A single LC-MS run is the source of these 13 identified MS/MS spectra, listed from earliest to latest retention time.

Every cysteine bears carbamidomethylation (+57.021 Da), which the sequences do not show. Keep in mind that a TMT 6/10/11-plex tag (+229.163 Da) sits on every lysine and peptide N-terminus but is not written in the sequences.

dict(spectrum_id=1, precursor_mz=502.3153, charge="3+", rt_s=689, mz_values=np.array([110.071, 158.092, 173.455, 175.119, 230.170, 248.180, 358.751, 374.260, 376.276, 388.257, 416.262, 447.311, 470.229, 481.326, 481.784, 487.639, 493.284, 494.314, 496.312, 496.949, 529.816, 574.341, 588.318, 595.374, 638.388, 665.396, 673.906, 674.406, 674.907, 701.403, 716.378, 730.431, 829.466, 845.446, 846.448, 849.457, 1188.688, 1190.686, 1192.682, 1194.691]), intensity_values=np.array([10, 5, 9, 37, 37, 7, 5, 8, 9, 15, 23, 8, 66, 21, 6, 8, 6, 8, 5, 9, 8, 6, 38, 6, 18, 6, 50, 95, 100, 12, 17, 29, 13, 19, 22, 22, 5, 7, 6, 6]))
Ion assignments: intact tag = 230.170 | y1 = 376.276 | b3^2 = 388.257 | y2 = 447.311 | p-H2O^3 = 496.312 | b6^2 = 529.816 | y5 = 730.431
Possible identities:
  STKPGEAK | probable
PTMs: only the fixed ones; Elemental formula: C58[13C]12H120N13[15N]3O19; Share of listed intensity explained: 14%; Cleavages seen: 3 of 7; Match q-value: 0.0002

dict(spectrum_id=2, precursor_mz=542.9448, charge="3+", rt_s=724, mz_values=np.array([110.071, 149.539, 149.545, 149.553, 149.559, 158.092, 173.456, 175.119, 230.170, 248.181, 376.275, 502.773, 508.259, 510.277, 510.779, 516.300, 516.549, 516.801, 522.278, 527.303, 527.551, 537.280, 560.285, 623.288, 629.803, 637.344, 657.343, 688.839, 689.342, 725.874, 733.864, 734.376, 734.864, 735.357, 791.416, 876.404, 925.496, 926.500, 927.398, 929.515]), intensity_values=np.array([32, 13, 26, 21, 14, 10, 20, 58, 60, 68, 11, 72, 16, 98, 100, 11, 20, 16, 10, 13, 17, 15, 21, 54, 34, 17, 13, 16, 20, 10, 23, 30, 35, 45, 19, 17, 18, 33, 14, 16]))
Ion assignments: y1-NH3 = 158.092 | y1 = 175.119 | intact tag = 230.170 | y10^2 = 502.773 | b2 = 508.259 | y11^2 = 560.285 | b3 = 623.288 | b10^2 = 629.803 | y6 = 637.344 | y8 = 791.416 | b6-NH3 = 876.404
Possible identities:
  YDDGRGPPGNPPR | secure
PTMs: only the fixed ones; Elemental formula: C67[13C]4H108N21[15N]O22; Share of listed intensity explained: 33%; Cleavages seen: 6 of 12; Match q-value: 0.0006

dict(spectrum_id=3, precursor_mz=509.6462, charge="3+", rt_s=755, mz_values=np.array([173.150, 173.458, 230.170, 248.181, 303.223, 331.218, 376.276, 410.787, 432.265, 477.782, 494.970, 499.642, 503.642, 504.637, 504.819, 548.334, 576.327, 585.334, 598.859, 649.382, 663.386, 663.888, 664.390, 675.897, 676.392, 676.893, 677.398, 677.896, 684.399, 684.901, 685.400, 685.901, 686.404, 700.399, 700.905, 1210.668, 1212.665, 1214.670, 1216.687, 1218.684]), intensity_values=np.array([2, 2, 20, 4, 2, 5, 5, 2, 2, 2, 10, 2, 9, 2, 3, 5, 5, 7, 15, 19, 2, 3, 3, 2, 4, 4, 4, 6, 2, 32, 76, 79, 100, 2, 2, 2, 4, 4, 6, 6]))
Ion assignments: intact tag = 230.170 | a1 = 303.223 | b1 = 331.218 | y1 = 376.276 | y3^2 = 410.787 | b2 = 432.265 | p-H2O^3 = 503.642 | y5^2 = 504.819 | y6^2 = 548.334 | y7^2 = 598.859
Possible identities:
  TTSGMSKK | probable
PTMs: only the fixed ones; Elemental formula: C57[13C]12H122N13[15N]3O19S; Share of listed intensity explained: 15%; Cleavages seen: 5 of 7; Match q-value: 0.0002

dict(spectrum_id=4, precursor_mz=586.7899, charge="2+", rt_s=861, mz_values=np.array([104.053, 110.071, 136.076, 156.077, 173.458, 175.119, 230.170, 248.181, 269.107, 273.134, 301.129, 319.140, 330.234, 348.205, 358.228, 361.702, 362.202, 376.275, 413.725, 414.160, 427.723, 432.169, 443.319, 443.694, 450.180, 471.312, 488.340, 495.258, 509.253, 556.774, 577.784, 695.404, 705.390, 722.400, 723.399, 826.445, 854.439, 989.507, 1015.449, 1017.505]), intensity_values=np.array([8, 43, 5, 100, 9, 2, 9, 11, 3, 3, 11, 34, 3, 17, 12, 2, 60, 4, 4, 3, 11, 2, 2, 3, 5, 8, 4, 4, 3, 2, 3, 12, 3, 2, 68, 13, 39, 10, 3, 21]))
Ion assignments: immonium M = 104.053 | immonium H = 110.071 | immonium Y = 136.076 | y1 = 156.077 | intact tag = 230.170 | int HM = 269.107 | y2-H2O = 301.129 | y2 = 319.140 | a1 = 330.234 | b1 = 358.228 | b4^2 = 362.202 | b5^2 = 427.723 | y3-H2O = 432.169 | a2 = 443.319 | y3 = 450.180 | b2 = 471.312 | b6^2 = 509.253 | p-H2O^2 = 577.784 | a4 = 695.404 | b4-H2O = 705.390 | b4 = 723.399 | a5 = 826.445 | b5 = 854.439 | a6 = 989.507 | b6 = 1017.505
Possible identities:
  QIDHMYH | probable
PTMs: only the fixed ones; Elemental formula: C49[13C]4H78N13[15N]O14S; Share of listed intensity explained: 87%; Cleavages seen: 5 of 6; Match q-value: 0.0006

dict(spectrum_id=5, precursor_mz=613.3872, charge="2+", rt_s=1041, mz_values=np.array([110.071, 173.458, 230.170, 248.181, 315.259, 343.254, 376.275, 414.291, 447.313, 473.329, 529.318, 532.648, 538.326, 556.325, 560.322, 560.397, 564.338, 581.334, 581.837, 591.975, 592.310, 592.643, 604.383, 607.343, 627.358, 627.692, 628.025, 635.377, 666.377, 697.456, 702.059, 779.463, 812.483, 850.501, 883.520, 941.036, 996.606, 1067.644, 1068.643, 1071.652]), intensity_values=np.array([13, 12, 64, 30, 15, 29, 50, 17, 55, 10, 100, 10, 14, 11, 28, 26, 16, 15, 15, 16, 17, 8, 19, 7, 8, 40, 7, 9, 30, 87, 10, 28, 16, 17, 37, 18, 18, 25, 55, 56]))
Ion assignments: immonium H = 110.071 | intact tag = 230.170 | a1 = 315.259 | b1 = 343.254 | y1 = 376.275 | b2 = 414.291 | y2 = 447.313 | b3 = 529.318 | y3 = 560.397 | p-H2O^2 = 604.383 | b4 = 666.377 | y4 = 697.456 | b5 = 779.463 | y5 = 812.483 | b6 = 850.501 | y6 = 883.520
Possible identities:
  LADHLAK | secure
PTMs: only the fixed ones; Elemental formula: C50[13C]8H98N12[15N]2O14; Share of listed intensity explained: 57%; Cleavages seen: 6 of 6; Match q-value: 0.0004

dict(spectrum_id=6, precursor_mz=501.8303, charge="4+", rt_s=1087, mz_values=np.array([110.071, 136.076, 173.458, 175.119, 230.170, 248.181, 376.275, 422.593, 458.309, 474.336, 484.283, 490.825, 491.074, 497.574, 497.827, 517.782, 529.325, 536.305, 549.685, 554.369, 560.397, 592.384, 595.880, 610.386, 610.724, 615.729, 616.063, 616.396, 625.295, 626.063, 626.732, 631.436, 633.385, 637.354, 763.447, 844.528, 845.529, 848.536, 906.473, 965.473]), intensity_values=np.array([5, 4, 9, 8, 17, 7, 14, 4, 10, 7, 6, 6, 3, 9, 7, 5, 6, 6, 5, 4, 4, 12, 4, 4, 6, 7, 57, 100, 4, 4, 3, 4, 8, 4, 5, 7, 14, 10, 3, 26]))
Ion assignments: intact tag = 230.170 | y1 = 376.275 | y4^2 = 474.336 | p-NH3^4 = 497.574 | p-NH3^4 isotope = 497.827 | b5^2 = 529.325 | y8^3 = 554.369 | y6^2 = 595.880
Possible identities:
  NLKNEITKK | probable
PTMs: only the fixed ones; Elemental formula: C79[13C]16H166N18[15N]4O23; Share of listed intensity explained: 16%; Cleavages seen: 4 of 8; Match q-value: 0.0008

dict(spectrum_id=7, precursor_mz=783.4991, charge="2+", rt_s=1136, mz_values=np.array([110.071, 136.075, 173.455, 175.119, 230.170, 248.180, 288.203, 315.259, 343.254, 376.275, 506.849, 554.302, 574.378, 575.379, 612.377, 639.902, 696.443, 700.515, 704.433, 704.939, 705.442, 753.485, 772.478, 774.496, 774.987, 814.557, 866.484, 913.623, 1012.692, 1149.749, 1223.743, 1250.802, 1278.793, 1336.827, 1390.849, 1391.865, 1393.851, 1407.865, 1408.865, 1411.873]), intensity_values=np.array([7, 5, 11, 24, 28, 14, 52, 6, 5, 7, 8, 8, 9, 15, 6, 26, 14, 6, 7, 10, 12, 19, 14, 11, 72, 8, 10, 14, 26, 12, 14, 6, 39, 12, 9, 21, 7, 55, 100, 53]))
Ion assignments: immonium H = 110.071 | y1 = 175.119 | intact tag = 230.170 | y2 = 288.203 | a1 = 315.259 | b1 = 343.254 | b5^2 = 506.849 | y4 = 554.302 | b6^2 = 575.379 | y8^2 = 612.377 | b7^2 = 639.902 | b8^2 = 696.443 | b2 = 700.515 | p-H2O^2 = 774.496 | p-NH3^2 = 774.987 | b3 = 814.557 | y7 = 866.484 | b4 = 913.623 | b5 = 1012.692 | b6 = 1149.749 | y8 = 1223.743 | a7 = 1250.802 | b7 = 1278.793 | b8 = 1391.865
Possible identities:
  IKNVVHELR | secure
PTMs: only the fixed ones; Elemental formula: C65[13C]8H126N18[15N]2O17; Share of listed intensity explained: 56%; Cleavages seen: 8 of 8; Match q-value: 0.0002

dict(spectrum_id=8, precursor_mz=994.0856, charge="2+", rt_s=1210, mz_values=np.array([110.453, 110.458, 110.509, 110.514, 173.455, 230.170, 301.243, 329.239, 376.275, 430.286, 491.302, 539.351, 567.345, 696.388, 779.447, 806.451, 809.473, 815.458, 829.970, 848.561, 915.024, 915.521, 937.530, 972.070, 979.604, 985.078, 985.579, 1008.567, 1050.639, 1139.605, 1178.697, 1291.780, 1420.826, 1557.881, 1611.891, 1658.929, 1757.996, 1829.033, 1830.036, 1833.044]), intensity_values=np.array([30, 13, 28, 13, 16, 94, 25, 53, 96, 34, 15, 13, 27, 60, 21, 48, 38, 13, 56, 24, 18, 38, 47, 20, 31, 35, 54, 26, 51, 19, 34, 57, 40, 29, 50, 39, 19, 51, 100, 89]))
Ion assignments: intact tag = 230.170 | a1 = 301.243 | b1 = 329.239 | y1 = 376.275 | b2 = 430.286 | y2 = 491.302 | a3 = 539.351 | b3 = 567.345 | b4 = 696.388 | y9^2 = 779.447 | b10^2 = 806.451 | b5 = 809.473 | y10^2 = 829.970 | y3 = 848.561 | b6 = 937.530 | y4 = 979.604 | p-H2O^2 = 985.078 | p-NH3^2 = 985.579 | b7 = 1008.567 | y5 = 1050.639 | b8 = 1139.605 | y6 = 1178.697 | y7 = 1291.780 | y8 = 1420.826 | y9 = 1557.881 | b10 = 1611.891 | y10 = 1658.929
Possible identities:
  VTHELQAMKDK | secure
PTMs: only the fixed ones; Elemental formula: C79[13C]12H154N19[15N]3O24S; Share of listed intensity explained: 71%; Cleavages seen: 10 of 10; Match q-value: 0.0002

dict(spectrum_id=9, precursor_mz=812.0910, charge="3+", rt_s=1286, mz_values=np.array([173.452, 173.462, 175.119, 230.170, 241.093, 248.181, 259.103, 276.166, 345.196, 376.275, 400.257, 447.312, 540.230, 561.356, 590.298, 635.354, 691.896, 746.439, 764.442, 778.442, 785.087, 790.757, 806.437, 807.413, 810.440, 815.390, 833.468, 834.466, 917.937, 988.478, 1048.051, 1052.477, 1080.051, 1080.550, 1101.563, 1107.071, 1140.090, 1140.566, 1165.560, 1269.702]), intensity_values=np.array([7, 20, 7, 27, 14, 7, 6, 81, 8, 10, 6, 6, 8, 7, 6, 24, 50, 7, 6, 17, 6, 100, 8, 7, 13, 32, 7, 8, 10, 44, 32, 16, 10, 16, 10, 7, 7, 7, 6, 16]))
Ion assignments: y1 = 175.119 | intact tag = 230.170 | y2 = 276.166 | b1 = 345.196 | int PPTED = 540.230 | b4 = 590.298 | y9^2 = 635.354 | y10^2 = 691.896 | p-CH4SO^3 = 790.757 | b11^2 = 810.440 | y7 = 815.390 | b8-CH4SO = 988.478 | b8 = 1052.477 | b16^2 = 1080.051 | b16^2 isotope = 1080.550 | b9-CH4SO = 1101.563 | b9 = 1165.560 | y9 = 1269.702
Possible identities:
  DASSSM[Oxidation]LDLPKPPTEDTR | probable
PTMs: oxidation on M6; Elemental formula: C97[13C]8H174N24[15N]2O37S; Share of listed intensity explained: 69%; Cleavages seen: 7 of 17; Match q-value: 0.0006

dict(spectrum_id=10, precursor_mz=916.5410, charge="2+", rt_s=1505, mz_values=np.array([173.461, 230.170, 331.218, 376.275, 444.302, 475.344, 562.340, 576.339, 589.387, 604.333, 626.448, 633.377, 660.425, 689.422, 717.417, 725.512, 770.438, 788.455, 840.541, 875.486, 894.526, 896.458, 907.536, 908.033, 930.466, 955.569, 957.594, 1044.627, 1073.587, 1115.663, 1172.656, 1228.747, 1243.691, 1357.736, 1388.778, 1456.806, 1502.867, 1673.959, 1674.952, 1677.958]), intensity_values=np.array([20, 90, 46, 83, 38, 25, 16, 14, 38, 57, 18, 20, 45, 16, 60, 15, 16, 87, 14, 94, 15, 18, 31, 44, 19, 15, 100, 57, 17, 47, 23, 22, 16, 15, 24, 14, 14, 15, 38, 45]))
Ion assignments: intact tag = 230.170 | b1 = 331.218 | y1 = 376.275 | b2 = 444.302 | y2 = 475.344 | a3 = 576.339 | y3 = 589.387 | b3 = 604.333 | y4 = 660.425 | a4 = 689.422 | b4 = 717.417 | b5-H2O = 770.438 | b5 = 788.455 | b6 = 875.486 | p-H2O^2 = 907.536 | p-NH3^2 = 908.033 | y7 = 957.594 | y8 = 1044.627 | b8 = 1073.587 | y9 = 1115.663 | b9 = 1172.656 | y10 = 1228.747 | b10 = 1243.691 | b11 = 1357.736 | y11 = 1388.778 | b12 = 1456.806
Possible identities:
  TLCLASPTVANVK | secure
PTMs: only the fixed ones; Elemental formula: C75[13C]8H144N18[15N]2O23S; Share of listed intensity explained: 80%; Cleavages seen: 11 of 12; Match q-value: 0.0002
Further peaks fit a co-eluting peptide: VAILVDDM[Oxidation]ADTCGTICHAADK [z=3] - y3 = 562.340 | b4 = 626.448 | y4 = 633.377 | b5 = 725.512 | b6 = 840.541 | y6 = 930.466 | b7 = 955.569

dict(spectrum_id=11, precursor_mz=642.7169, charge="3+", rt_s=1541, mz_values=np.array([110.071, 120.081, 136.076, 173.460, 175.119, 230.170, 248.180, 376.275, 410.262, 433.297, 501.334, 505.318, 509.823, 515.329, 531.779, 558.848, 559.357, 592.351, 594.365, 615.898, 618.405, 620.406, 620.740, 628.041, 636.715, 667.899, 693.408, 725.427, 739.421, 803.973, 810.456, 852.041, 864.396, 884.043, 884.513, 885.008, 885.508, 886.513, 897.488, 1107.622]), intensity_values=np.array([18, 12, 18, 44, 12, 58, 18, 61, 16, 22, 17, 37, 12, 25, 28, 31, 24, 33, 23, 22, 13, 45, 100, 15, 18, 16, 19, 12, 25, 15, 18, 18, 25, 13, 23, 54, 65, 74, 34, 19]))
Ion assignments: immonium F = 120.081 | intact tag = 230.170 | y1 = 376.275 | b3^2 = 410.262 | y2 = 505.318 | b5^2 = 515.329 | b6^2 = 558.848 | y3 = 592.351 | b7^2 = 594.365 | p-H2O^3 = 636.715 | b8^2 = 667.899 | y4 = 739.421 | y5 = 810.456 | y6 = 897.488 | y8 = 1107.622
Possible identities:
  MKTPLSAFSEK | secure
PTMs: only the fixed ones; Elemental formula: C79[13C]12H151N16[15N]3O23S; Share of listed intensity explained: 37%; Cleavages seen: 7 of 10; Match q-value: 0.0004

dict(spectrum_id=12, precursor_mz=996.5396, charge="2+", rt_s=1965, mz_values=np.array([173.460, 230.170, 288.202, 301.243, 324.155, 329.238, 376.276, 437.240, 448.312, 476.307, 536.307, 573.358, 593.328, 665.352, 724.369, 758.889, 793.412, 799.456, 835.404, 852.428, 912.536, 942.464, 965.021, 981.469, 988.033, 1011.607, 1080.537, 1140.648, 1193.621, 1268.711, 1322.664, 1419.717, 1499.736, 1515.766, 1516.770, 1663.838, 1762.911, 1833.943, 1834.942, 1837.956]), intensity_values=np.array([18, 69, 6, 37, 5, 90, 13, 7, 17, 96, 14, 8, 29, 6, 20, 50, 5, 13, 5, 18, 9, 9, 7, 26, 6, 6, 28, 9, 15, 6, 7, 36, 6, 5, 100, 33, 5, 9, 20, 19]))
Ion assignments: intact tag = 230.170 | a1 = 301.243 | int PPE = 324.155 | b1 = 329.238 | y1 = 376.276 | int PPEI = 437.240 | a2 = 448.312 | b2 = 476.307 | y2 = 536.307 | b3 = 573.358 | y3 = 593.328 | int PPEIVE = 665.352 | y4 = 724.369 | y11^2 = 758.889 | b5 = 799.456 | y5-NH3 = 835.404 | y5 = 852.428 | b6 = 912.536 | y6 = 981.469 | p-NH3^2 = 988.033 | b7 = 1011.607 | y7 = 1080.537 | b8 = 1140.648 | y8 = 1193.621 | b9 = 1268.711 | y9 = 1322.664 | y10 = 1419.717 | y11-NH3 = 1499.736 | y11 = 1516.770 | y12 = 1663.838
Possible identities:
  VFPPEIVEQMGCK | secure
PTMs: only the fixed ones; Elemental formula: C84[13C]8H148N18[15N]2O24S2; Share of listed intensity explained: 88%; Cleavages seen: 12 of 12; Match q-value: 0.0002

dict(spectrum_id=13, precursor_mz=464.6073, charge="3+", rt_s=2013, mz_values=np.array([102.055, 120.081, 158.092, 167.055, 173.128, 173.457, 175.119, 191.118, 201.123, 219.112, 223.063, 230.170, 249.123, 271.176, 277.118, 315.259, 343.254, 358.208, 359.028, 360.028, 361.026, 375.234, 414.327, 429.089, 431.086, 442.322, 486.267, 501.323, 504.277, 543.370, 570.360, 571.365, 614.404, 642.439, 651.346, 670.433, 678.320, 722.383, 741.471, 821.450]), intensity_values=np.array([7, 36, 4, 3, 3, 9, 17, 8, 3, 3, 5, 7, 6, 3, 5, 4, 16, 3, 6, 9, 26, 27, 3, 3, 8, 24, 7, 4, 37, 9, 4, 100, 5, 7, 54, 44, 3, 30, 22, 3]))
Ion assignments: immonium E = 102.055 | immonium F = 120.081 | y1-NH3 = 158.092 | int SL-CO = 173.128 | y1 = 175.119 | int AF-CO = 191.118 | int SL = 201.123 | int AF = 219.112 | intact tag = 230.170 | int FE-CO = 249.123 | y2-NH3 = 271.176 | int FE = 277.118 | a1 = 315.259 | b1 = 343.254 | y3-NH3 = 358.208 | y3 = 375.234 | a2 = 414.327 | b2 = 442.322 | y4-H2O = 486.267 | y4 = 504.277 | a3 = 543.370 | b3 = 571.365 | a4 = 642.439 | y5 = 651.346 | b4 = 670.433 | y6 = 722.383 | b5 = 741.471 | y7 = 821.450
Possible identities:
  LVEVAFESLR | secure
PTMs: only the fixed ones; Elemental formula: C61[13C]4H107N14[15N]O18; Share of listed intensity explained: 85%; Cleavages seen: 8 of 9; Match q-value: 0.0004

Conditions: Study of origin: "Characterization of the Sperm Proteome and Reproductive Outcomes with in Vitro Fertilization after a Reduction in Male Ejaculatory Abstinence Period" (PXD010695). Derived from Homo sapiens. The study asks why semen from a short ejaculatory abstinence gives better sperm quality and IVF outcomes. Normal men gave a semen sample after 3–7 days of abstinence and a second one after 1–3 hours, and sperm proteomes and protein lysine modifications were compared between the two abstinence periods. Sample conditions: material: sperm from semen; clinical group: normal. The digestion used trypsin. Fragmentation was carried out by HCD, with Orbitrap Fusion as the instrument.